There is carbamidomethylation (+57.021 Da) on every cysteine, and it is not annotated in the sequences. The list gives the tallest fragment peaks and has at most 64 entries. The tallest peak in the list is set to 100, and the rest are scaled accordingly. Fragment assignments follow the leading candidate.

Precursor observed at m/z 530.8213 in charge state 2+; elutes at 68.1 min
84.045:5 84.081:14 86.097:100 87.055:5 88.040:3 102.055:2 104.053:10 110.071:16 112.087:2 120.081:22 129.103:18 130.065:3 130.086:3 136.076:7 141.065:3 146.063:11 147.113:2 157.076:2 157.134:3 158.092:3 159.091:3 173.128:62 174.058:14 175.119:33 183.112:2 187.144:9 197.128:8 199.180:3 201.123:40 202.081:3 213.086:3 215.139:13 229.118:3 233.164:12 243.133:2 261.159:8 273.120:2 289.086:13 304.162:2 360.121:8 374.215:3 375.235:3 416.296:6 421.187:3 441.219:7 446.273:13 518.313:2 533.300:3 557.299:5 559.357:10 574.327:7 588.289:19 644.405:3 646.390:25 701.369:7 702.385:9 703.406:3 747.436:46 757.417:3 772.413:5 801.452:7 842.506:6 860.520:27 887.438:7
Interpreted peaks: 175.12 [y1] | 375.24 [y3] | 446.27 [y4] | 559.36 [y5] | 646.39 [y6] | 747.44 [y7] | 860.52 [y8] | 201.12 [b2] | 158.09 [y1-NH3] | 842.51 [y8-H2O] | 183.11 [b2-H2O] | 173.13 [a2] | 187.14 [int. LT-CO] | 197.13 [int. LT-H2O] | 215.14 [int. LT] | 86.10 [L/I immonium] | 112.09 [R-NH3 immonium]
What it could be:
1) SLLTSLATVR: 99%
PTMs: none | Formula: C46H85N13O15 | Calculated monoisotopic mass: 1059.6288 Da | Error: -0.7 ppm | Matched intensity: 57% | Bond coverage: 7 of 9 | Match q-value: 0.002 | Precursor neutral mass: 1059.628 Da

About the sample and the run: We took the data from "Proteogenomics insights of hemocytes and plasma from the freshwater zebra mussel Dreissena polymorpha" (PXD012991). The biological source of the sample is Dreissena polymorpha. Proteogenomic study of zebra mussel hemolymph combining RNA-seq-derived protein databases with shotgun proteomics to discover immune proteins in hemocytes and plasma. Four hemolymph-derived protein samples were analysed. Digestion enzyme: trypsin. The data come from Q Exactive.